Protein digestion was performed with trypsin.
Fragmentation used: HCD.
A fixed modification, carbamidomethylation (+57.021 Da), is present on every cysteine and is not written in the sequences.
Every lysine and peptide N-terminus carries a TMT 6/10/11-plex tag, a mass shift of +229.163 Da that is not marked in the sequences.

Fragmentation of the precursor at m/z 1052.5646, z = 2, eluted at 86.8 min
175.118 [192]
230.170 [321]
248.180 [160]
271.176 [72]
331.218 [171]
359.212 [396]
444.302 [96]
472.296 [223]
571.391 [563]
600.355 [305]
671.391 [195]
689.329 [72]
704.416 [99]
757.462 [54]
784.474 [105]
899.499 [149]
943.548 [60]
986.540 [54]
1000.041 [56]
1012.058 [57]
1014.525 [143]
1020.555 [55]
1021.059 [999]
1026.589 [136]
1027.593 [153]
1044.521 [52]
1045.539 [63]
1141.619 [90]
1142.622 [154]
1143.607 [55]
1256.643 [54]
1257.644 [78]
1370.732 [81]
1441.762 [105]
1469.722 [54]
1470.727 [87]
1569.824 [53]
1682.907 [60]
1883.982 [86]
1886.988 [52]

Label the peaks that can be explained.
{"y1": 175.118, "y5": 571.391, "y7": 757.462, "y9": 943.548, "b1": 359.212, "b2": 472.296, "b3": 600.355, "b4": 671.391, "b5": 784.474, "b6": 899.499, "b7": 1014.525, "y2-NH3": 271.176, "y10-CH4SO": 1026.589, "y11-CH4SO": 1141.619, "y12-CH4SO": 1256.643, "b12-CH4SO": 1469.722, "a1": 331.218, "a2": 444.302, "a7": 986.540, "precursor-CH4SO²⁺": 1020.555, "cleaved tag": 230.170, "y10-CH4SO 13C": 1027.593, "y12-CH4SO 13C": 1257.644, "b12-CH4SO 13C": 1470.727}

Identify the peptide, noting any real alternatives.
ELQALDDM(ox)VSADIGILR - near certain